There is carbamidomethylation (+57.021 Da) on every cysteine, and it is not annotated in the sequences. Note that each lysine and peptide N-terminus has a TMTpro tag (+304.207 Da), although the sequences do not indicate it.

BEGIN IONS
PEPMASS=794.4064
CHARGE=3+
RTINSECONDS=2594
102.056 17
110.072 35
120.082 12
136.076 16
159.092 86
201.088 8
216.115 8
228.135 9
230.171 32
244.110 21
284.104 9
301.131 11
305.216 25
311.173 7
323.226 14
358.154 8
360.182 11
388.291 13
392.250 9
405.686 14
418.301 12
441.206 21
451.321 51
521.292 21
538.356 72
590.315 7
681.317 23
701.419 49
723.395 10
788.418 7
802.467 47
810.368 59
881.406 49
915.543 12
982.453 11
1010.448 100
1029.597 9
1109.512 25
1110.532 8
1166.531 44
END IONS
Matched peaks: 102.056 -> immonium E, 136.076 -> immonium Y, 159.092 -> immonium W, 201.088 -> EA internal, 216.115 -> GW-CO internal, 228.135 -> NL internal, 244.110 -> GW internal, 301.131 -> WN internal, 305.216 -> cleaved tag, 358.154 -> GWN internal, 392.250 -> b1, 451.321 -> y1, 521.292 -> b2, 538.356 -> y2, 681.317 -> b3, 701.419 -> y3, 802.467 -> y4, 810.368 -> b4, 881.406 -> b5, 915.543 -> y5, 982.453 -> a6, 1010.448 -> b6, 1029.597 -> y6, 1109.512 -> b7, 1166.531 -> b8
ID: SECEAEVGWNLTYSK
Match confidence: confident, 99%
Competing matches: none
Chemical formula: C92[13C]14H163N21[15N]4O34S
Monoisotopic mass: 2380.1866 Da
Precursor error: +4.5 ppm
Intensity explained: 79%
Cleavages seen: 14 of 14
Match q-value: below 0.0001
From protein: START domain-containing protein 10 (Stard10, Q9JMD3)
Organism: Mus musculus
Neutral mass: 2380.197 Da
Order taken from the database: none

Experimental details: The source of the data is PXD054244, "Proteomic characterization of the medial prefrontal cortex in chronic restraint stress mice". Taxonomy: Mus musculus. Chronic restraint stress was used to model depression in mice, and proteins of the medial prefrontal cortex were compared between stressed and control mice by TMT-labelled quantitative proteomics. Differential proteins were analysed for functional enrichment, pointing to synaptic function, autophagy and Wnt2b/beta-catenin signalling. The peptides come from proteins digested with trypsin. The measurements were made on Orbitrap Fusion Lumos.